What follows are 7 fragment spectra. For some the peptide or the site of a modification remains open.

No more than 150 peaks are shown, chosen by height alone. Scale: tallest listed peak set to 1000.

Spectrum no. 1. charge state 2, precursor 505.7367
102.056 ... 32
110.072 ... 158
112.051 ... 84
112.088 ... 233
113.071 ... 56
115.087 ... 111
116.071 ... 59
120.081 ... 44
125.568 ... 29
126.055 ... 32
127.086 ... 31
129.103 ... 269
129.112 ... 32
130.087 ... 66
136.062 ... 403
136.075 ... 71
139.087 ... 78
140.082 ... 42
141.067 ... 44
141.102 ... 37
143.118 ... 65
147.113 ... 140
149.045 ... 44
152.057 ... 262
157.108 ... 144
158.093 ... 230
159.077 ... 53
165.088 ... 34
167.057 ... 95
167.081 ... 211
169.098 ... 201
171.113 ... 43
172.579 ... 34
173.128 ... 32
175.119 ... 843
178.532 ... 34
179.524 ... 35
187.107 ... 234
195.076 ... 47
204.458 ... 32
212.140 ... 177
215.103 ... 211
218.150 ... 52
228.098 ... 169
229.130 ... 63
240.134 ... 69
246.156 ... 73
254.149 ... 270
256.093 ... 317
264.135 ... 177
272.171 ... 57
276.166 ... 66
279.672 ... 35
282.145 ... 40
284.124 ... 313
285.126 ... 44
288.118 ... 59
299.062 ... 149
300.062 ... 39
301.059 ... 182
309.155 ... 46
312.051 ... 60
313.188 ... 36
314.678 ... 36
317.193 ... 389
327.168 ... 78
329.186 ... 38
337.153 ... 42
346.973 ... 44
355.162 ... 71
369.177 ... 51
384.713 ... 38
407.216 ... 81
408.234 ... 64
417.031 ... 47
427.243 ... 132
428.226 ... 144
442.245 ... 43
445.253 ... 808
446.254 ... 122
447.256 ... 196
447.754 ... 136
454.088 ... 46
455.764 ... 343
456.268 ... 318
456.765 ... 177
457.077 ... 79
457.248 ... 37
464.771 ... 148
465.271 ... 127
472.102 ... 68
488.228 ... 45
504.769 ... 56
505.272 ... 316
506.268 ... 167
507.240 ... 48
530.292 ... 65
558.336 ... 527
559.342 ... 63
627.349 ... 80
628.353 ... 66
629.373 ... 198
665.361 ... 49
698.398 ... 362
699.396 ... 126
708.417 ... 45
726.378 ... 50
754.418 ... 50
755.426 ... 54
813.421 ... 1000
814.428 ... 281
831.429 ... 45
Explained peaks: 175.119 [y1] | 246.156 [y2] | 317.193 [y3] | 445.253 [y4] | 558.336 [y5] | 279.672 [y5++] | 629.373 [y6] | 215.103 [b2] | 157.108 [y1-H2O] | 158.093 [y1-NH3] | 229.130 [y2-NH3] | 427.243 [y4-H2O] | 428.226 [y4-NH3] | 698.398 [y7-H3PO4] | 813.421 [y8-H3PO4] | 407.216 [y8-H3PO4++] | 284.124 [b3-H3PO4] | 355.162 [b4-H3PO4] | 187.107 [a2] | 313.188 [internal ALQ] | 112.088 [imm R-NH3] | 129.112 [imm R] | 285.126 [b3-H3PO4 13C] | 446.254 [y4 13C] | 559.342 [y5 13C] | 699.396 [y7-H3PO4 13C] | 814.428 [y8-H3PO4 13C]
Peptide call: VDS[Phospho]ALQAAR
Posterior probability: 0.99

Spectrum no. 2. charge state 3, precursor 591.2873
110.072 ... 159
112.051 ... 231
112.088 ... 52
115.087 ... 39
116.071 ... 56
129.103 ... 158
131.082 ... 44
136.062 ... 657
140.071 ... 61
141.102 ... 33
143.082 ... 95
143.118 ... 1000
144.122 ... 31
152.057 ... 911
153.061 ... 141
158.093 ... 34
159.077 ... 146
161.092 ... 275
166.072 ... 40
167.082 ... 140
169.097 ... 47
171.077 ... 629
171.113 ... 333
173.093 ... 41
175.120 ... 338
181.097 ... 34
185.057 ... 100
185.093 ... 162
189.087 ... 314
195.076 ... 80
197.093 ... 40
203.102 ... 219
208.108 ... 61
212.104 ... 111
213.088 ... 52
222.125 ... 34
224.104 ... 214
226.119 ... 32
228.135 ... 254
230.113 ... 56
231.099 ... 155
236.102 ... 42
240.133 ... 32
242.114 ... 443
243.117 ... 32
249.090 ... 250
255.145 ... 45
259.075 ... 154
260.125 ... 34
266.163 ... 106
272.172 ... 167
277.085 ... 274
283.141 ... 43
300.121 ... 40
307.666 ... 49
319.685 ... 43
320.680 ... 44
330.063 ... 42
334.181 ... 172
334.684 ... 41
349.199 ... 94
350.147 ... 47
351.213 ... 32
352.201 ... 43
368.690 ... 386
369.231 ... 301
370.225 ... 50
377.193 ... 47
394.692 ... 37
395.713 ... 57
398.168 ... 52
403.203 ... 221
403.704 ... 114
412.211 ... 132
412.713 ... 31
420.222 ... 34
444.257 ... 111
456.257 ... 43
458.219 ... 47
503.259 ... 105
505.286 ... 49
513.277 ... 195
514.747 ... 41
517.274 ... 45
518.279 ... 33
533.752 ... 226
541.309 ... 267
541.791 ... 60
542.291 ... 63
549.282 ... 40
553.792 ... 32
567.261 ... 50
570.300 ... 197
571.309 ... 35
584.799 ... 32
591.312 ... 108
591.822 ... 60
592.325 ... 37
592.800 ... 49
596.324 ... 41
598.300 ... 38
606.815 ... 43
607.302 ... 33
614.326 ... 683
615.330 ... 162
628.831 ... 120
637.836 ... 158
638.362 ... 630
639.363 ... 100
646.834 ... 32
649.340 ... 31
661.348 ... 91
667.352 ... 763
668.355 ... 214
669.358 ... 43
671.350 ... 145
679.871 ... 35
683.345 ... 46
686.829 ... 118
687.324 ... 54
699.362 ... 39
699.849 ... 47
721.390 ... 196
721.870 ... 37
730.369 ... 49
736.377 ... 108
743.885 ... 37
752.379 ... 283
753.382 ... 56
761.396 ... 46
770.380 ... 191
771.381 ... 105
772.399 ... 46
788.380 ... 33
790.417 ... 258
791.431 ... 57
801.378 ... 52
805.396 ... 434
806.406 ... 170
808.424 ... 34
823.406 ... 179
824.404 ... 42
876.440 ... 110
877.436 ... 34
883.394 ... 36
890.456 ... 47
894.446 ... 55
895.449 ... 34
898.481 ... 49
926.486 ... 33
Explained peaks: 175.120 [y1] | 420.222 [y4] | 517.274 [y5] | 614.326 [y6] | 307.666 [y6++] | 567.261 [y10++] | 686.829 [y13++] | 801.378 [y16++] | 171.113 [b2] | 228.135 [b3] | 158.093 [y1-NH3] | 596.324 [y6-H2O] | 683.345 [y7-H3PO4] | 770.380 [y8-H3PO4] | 898.481 [y9-H3PO4] | 553.792 [y11-H3PO4++] | 637.836 [y13-H3PO4++] | 752.379 [y16-H3PO4++] | 671.350 [b15-H3PO4++] | 143.118 [a2] | 212.104 [internal GAT-H2O] | 230.113 [internal GAT] | 240.133 [internal PAA] | 377.193 [internal PAAH] | 505.286 [internal PAAHK] | 592.325 [internal PAAHKS] | 110.072 [imm H] | 112.088 [imm R-NH3] | 144.122 [a2 13C] | 615.330 [y6 13C] | 771.381 [y8-H3PO4 13C]
Peptide call: AVGATPAAHKSS[Phospho]PPSASR
Posterior probability: 0.90
Also possible: AVGATPAAHKS[Phospho]SPPSASR, 0.10
The fragments leave the site open.

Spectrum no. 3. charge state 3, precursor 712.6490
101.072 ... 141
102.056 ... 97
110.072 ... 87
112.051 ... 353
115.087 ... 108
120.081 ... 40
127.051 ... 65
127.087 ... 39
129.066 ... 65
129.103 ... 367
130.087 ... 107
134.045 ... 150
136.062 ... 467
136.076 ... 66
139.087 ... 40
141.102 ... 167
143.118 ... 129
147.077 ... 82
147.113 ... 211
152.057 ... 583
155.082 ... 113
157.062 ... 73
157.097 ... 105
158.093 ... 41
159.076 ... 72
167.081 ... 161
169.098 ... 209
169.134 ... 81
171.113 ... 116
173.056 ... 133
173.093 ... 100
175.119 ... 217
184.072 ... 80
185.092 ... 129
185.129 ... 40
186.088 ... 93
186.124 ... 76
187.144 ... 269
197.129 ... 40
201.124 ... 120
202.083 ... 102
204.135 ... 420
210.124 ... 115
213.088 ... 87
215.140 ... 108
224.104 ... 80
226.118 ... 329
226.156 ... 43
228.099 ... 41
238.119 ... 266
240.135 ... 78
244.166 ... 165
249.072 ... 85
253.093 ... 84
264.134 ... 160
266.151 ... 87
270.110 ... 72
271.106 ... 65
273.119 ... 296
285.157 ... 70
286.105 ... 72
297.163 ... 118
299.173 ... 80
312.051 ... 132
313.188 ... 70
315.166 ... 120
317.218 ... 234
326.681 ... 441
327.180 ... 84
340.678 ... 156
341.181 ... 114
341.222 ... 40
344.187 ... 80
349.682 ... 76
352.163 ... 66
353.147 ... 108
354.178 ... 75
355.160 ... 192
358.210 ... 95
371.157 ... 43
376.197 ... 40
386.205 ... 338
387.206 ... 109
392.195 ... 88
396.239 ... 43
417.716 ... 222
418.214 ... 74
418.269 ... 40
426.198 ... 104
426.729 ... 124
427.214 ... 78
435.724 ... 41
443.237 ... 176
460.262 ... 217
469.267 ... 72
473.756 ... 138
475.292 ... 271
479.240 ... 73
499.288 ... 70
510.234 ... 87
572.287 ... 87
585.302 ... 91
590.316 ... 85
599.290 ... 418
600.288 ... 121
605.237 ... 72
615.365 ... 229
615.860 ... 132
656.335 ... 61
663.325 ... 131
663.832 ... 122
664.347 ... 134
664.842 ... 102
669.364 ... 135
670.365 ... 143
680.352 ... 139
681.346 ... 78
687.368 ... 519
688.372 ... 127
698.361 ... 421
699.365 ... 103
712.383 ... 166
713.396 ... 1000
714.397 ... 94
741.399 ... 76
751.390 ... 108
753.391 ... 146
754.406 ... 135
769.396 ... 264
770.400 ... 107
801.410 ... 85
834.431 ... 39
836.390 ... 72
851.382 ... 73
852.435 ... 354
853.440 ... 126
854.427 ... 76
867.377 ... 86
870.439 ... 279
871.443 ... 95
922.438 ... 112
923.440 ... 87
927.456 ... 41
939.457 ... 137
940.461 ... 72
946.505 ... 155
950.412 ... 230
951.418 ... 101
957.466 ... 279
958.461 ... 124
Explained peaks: 147.113 [y1] | 204.135 [y2] | 317.218 [y3] | 418.269 [y4] | 475.292 [y5] | 590.316 [y6] | 687.368 [y7] | 344.187 [y7++] | 801.410 [y8] | 443.237 [b4] | 867.377 [b8] | 129.103 [y1-H2O] | 130.087 [y1-NH3] | 186.124 [y2-H2O] | 201.124 [y4-NH3++] | 669.364 [y7-H2O] | 957.466 [y10-H3PO4] | 479.240 [y10-H3PO4++] | 599.290 [b6-H3PO4] | 698.361 [b7-H3PO4] | 349.682 [b7-H3PO4++] | 769.396 [b8-H3PO4] | 870.439 [b9-H3PO4] | 950.412 [b9-H2O] | 435.724 [b9-H3PO4++] | 270.110 [internal PDG] | 371.157 [internal PDGT] | 600.288 [b6-H3PO4 13C] | 688.372 [y7 13C] | 699.365 [b7-H3PO4 13C] | 770.400 [b8-H3PO4 13C] | 871.443 [b9-H3PO4 13C] | 951.418 [b9-H2O 13C] | 958.461 [y10-H3PO4 13C]
Peptide call: RNTASS[Phospho]VATLS[Phospho]SNPDGTLGK
Posterior probability: 0.55
Also possible: RNTAS[Phospho]SVATLS[Phospho]SNPDGTLGK, 0.40
The fragments leave the site open.

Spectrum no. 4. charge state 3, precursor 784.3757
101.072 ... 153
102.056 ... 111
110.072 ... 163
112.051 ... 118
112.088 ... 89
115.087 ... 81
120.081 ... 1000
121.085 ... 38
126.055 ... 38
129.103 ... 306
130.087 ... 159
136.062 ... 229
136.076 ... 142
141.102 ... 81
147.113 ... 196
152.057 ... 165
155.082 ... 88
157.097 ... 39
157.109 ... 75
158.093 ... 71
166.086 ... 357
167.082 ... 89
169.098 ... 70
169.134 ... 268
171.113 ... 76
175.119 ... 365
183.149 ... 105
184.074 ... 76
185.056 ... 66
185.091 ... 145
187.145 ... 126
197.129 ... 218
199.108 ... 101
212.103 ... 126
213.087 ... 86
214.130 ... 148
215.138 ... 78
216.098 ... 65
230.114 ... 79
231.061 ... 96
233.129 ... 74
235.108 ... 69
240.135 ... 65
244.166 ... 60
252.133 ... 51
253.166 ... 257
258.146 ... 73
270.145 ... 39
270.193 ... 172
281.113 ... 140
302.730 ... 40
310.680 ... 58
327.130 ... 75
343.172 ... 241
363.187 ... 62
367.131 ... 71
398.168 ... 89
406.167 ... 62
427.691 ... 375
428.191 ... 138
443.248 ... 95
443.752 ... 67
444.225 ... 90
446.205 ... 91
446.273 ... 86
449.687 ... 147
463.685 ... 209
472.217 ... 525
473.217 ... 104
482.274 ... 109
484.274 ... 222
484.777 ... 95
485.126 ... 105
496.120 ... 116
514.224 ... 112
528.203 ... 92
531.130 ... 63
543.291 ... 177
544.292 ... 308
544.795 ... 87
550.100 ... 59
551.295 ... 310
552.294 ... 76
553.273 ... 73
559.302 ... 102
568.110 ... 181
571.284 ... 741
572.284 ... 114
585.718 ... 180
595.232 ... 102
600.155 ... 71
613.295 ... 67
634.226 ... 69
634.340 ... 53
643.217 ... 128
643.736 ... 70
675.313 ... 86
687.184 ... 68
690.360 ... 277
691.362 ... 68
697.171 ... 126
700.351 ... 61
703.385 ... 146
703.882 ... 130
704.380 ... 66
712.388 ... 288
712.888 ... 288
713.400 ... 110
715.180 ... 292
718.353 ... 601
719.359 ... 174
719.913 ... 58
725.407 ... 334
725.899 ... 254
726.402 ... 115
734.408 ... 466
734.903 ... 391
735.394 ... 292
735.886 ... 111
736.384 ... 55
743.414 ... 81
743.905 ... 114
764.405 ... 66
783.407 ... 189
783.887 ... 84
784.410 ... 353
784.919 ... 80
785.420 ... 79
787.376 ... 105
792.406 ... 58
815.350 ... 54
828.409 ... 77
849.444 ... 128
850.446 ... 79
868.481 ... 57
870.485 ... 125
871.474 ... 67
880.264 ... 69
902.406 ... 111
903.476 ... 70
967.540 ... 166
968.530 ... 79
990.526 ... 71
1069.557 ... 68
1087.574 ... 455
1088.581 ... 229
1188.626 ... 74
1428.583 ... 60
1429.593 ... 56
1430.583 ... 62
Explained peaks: 147.113 [y1] | 363.187 [y3] | 990.526 [y9] | 1087.574 [y10] | 544.292 [y10++] | 1188.626 [y11] | 270.193 [b2] | 482.274 [b4] | 129.103 [y1-H2O] | 130.087 [y1-NH3] | 258.146 [y2-H2O] | 443.248 [y8-H2O++] | 1069.557 [y10-H2O] | 253.166 [b2-NH3] | 175.119 [b3-H2O++] | 233.129 [b4-NH3++] | 551.295 [b5-H3PO4] | 815.350 [b7-H2O] | 101.072 [imm Q] | 102.056 [imm E] | 112.088 [imm R-NH3] | 443.752 [y8-H2O++ 13C] | 544.795 [y10++ 13C] | 552.294 [b5-H3PO4 13C] | 1088.581 [y10 13C]
Peptide call: IRPDS[Phospho]PSTTQTPSSTRPVSEK
Posterior probability: 0.75

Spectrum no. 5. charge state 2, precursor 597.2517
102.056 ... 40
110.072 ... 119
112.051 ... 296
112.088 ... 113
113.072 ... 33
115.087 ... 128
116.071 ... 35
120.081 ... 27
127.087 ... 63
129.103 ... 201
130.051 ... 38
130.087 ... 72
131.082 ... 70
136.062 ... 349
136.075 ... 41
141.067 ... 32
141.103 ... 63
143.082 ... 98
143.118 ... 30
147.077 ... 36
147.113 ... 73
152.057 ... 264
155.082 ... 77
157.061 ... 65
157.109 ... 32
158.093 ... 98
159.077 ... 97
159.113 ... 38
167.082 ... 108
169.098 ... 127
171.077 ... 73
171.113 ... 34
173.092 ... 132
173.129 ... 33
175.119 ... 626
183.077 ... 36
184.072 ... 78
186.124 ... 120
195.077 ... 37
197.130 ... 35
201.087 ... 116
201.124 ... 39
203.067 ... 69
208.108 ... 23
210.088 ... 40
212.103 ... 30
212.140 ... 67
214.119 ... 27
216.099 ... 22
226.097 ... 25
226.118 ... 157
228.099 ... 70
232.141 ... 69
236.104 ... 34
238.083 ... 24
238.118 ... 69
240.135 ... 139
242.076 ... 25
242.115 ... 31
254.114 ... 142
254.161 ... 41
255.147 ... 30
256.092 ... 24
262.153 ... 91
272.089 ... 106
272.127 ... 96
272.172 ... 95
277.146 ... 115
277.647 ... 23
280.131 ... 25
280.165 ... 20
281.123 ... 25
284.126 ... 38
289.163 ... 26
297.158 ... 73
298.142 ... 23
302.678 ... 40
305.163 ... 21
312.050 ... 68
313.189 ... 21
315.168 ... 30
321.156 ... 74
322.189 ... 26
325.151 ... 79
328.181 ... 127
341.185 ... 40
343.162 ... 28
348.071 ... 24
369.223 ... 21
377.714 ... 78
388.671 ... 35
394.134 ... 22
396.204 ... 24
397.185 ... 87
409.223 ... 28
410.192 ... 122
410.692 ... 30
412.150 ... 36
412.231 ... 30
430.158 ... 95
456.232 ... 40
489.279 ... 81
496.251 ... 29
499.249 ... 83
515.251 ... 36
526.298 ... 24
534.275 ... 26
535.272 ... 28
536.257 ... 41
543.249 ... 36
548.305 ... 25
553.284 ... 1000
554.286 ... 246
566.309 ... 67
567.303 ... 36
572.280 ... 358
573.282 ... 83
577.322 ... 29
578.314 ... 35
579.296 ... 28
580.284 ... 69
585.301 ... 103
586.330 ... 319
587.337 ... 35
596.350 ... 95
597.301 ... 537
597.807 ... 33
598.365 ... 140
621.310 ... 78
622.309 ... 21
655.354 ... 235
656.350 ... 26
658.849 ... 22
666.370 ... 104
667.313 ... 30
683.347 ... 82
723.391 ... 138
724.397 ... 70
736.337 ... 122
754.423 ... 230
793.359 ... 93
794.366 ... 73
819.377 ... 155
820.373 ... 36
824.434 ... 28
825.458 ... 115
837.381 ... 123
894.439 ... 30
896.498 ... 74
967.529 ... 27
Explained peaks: 175.119 [y1] | 456.232 [y4] | 553.284 [y5] | 277.146 [y5++] | 666.370 [y6] | 723.391 [y7] | 824.434 [y8] | 203.067 [b2] | 157.109 [y1-H2O] | 158.093 [y1-NH3] | 535.272 [y5-H2O] | 536.257 [y5-NH3] | 272.089 [b3-H3PO4] | 430.158 [b5-H3PO4] | 242.115 [internal PGS] | 110.072 [imm H] | 112.088 [imm R-NH3] | 277.647 [y5++ 13C] | 554.286 [y5 13C] | 724.397 [y7 13C]
Peptide call: SDS[Phospho]TGLPGSHR
Posterior probability: 0.50
Also possible: S[Phospho]DSTGLPGSHR, 0.35; SDST[Phospho]GLPGSHR, 0.15
The fragments leave the site open.

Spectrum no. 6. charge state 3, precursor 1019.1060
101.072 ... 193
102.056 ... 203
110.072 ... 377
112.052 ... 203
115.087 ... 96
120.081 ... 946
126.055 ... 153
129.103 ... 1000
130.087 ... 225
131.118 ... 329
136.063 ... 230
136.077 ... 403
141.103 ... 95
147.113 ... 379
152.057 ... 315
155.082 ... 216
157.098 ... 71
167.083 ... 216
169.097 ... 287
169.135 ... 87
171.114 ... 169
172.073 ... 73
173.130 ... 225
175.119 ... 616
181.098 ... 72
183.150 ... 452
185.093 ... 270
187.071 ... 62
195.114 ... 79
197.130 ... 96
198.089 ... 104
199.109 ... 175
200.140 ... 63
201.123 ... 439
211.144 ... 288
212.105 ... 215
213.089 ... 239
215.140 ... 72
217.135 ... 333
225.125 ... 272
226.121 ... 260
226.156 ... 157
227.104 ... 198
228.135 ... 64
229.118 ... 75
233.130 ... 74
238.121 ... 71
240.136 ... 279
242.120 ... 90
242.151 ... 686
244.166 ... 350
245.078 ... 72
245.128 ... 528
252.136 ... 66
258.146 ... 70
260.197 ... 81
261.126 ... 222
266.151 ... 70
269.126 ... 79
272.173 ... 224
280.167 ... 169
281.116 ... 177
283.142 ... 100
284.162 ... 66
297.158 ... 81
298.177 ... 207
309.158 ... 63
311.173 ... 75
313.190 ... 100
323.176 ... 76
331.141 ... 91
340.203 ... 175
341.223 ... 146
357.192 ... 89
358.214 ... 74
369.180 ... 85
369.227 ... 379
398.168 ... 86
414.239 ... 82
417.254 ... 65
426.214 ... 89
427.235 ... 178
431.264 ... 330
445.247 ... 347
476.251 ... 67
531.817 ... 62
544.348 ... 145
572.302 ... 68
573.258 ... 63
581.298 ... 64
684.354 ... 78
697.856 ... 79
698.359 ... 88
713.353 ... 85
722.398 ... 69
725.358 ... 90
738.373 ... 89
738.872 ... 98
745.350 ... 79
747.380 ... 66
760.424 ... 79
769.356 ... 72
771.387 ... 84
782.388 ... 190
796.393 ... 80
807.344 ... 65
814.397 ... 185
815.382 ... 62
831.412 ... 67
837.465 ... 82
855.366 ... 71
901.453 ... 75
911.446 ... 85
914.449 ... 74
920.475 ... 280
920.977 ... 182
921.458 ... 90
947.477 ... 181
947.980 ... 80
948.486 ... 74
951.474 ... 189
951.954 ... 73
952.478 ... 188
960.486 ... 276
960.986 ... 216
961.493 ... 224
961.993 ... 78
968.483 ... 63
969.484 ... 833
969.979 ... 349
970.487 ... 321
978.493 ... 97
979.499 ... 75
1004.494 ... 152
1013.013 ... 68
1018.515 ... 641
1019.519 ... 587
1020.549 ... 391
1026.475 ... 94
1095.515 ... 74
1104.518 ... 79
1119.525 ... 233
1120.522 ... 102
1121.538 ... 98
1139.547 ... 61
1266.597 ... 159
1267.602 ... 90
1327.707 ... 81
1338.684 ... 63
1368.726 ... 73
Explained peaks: 147.113 [y1] | 260.197 [y2] | 431.264 [y4] | 544.348 [y5] | 760.424 [y7] | 1004.494 [y9] | 1119.525 [y10] | 1266.597 [y11] | 242.151 [b2] | 313.190 [b3] | 814.397 [b7] | 911.446 [b8] | 1026.475 [b9] | 769.356 [b14++] | 129.103 [y1-H2O] | 130.087 [y1-NH3] | 414.239 [y4-NH3] | 225.125 [b2-NH3] | 796.393 [b7-H2O] | 283.142 [internal PNA] | 398.168 [internal DPNA] | 101.072 [imm Q] | 102.056 [imm E] | 120.081 [imm F] | 1120.522 [y10 13C] | 1267.602 [y11 13C]
Peptide call: IQADEKEPDPNADNT[Phospho]AFDDESELGNLK
Posterior probability: 0.99

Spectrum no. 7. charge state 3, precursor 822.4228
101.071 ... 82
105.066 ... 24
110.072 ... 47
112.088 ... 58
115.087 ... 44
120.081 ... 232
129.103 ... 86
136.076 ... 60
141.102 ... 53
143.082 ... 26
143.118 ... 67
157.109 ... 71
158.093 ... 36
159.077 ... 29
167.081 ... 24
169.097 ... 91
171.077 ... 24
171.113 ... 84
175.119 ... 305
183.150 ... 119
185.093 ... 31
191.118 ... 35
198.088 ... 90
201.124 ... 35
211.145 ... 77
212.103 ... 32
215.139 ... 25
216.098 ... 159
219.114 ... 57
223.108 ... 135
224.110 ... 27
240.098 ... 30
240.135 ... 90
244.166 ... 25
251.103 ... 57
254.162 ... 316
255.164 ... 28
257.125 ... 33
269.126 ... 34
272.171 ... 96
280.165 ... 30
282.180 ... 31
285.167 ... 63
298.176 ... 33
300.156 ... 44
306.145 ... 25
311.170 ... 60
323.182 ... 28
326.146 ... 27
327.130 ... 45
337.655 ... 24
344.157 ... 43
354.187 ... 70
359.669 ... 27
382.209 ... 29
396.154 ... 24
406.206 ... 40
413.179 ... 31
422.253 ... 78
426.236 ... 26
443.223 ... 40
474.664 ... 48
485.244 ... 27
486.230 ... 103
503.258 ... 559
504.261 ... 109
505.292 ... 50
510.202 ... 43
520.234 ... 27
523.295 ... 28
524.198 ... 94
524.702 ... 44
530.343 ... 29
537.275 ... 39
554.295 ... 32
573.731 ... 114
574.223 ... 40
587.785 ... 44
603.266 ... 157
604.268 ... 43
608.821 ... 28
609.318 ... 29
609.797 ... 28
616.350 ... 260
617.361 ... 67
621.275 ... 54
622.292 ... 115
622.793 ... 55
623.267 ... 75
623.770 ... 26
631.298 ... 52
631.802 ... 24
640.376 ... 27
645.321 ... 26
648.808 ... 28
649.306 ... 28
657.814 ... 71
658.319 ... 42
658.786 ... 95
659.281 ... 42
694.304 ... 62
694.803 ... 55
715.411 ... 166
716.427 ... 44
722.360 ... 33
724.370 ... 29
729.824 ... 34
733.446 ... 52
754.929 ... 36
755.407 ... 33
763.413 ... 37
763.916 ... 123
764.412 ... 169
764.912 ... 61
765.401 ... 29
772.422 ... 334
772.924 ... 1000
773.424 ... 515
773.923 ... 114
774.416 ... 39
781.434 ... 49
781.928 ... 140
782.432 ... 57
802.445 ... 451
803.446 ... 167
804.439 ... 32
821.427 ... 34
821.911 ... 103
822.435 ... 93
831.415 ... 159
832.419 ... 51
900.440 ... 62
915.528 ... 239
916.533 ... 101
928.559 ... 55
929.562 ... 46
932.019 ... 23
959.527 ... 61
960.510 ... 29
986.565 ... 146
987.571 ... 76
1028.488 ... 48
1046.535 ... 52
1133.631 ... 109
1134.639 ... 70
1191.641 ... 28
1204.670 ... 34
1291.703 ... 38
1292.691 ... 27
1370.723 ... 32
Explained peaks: 175.119 [y1] | 406.206 [y4] | 503.258 [y5] | 715.411 [y7] | 802.445 [y8] | 915.528 [y9] | 986.565 [y10] | 1133.631 [y11] | 1204.670 [y12] | 1291.703 [y13] | 254.162 [b2] | 520.234 [b4] | 621.275 [b5] | 359.669 [b6++] | 831.415 [b7] | 587.785 [b10++] | 631.298 [b11++] | 157.109 [y1-H2O] | 158.093 [y1-NH3] | 485.244 [y5-H2O] | 486.230 [y5-NH3] | 765.401 [y15-H2O++] | 323.182 [b3-H3PO4] | 422.253 [b4-H3PO4] | 523.295 [b5-H3PO4] | 603.266 [b5-H2O] | 900.440 [b8-H2O] | 1028.488 [b9-H2O] | 622.292 [b11-H2O++] | 657.814 [b12-H2O++] | 159.077 [internal SA] | 167.081 [internal PS-H2O] | 183.150 [internal PI-CO] | 185.093 [internal PS] | 191.118 [internal AF-CO] | 198.088 [internal SQ-H2O] | 201.124 [internal VT] | 211.145 [internal PI] | 216.098 [internal SQ] | 219.114 [internal AF] | 257.125 [internal QQ] | 280.165 [internal VTP-H2O] | 298.176 [internal VTP] | 306.145 [internal SAF] | 326.146 [internal SQQ-H2O] | 344.157 [internal SQQ] | 426.236 [internal PISQ] | 554.295 [internal PISQQ] | 101.071 [imm Q] | 112.088 [imm R-NH3] | 120.081 [imm F] | 255.164 [b2 13C] | 504.261 [y5 13C] | 604.268 [b5-H2O 13C] | 622.793 [b11-H2O++ 13C] | 631.802 [b11++ 13C] | 658.319 [b12-H2O++ 13C] | 803.446 [y8 13C] | 832.419 [b7 13C] | 916.533 [y9 13C] | 987.571 [y10 13C] | 1134.639 [y11 13C]
Peptide call: RPS[Phospho]VTPISQQSAFAISVLPSSGR
Posterior probability: 0.90
Also possible: RPSVT[Phospho]PISQQSAFAISVLPSSGR, 0.05
The fragments leave the site open.

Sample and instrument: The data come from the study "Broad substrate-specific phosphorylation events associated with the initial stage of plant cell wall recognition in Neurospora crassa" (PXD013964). The sample was sourced from Neurospora crassa. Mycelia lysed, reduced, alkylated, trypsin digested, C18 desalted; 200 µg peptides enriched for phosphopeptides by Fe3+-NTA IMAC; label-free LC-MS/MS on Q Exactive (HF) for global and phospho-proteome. The enzyme used for digestion was trypsin.